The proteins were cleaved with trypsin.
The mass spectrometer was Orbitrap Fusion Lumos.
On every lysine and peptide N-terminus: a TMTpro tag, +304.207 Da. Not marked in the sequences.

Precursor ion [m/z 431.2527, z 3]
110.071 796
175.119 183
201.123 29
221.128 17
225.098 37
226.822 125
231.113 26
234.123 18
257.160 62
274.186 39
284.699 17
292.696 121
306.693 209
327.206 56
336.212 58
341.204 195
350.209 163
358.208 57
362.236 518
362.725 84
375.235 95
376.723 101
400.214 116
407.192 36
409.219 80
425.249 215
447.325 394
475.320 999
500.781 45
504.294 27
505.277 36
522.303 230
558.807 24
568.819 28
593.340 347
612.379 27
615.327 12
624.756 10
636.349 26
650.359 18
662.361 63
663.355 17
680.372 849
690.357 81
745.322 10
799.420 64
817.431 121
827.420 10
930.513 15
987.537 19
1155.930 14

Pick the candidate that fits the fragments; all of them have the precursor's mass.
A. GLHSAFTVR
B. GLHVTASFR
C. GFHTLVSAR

Option A, GLHSAFTVR. Matching the b and y ions to the spectrum gives 14 for A, 9 for B and 3 for C.

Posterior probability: 99%
Matched peaks: b(2) = 475.320, y(6) = 680.372, imm(H) = 110.071, b(1) = 362.236, a(2) = 447.325, y(5) = 593.340, y(4) = 522.303, precursor-H2O 3+ = 425.249, b(3) 2+ = 306.693, b(4)-H2O 2+ = 341.204, y(1) = 175.119, b(4) 2+ = 350.209, y(7) = 817.431, y(7)-H2O 2+ = 400.214, b(5)-H2O 2+ = 376.723, y(3) = 375.235, y(7) 2+ = 409.219, y(7)-H2O = 799.420, y(6)-H2O = 662.361, y(2)-NH3 = 257.160, y(3)-NH3 = 358.208, b(7)-H2O 2+ = 500.781, y(2) = 274.186, internal HS = 225.098, internal SAFT = 407.192, y(4)-NH3 = 505.277, internal TV = 201.123, b(3) = 612.379, y(4)-H2O = 504.294, y(8) = 930.513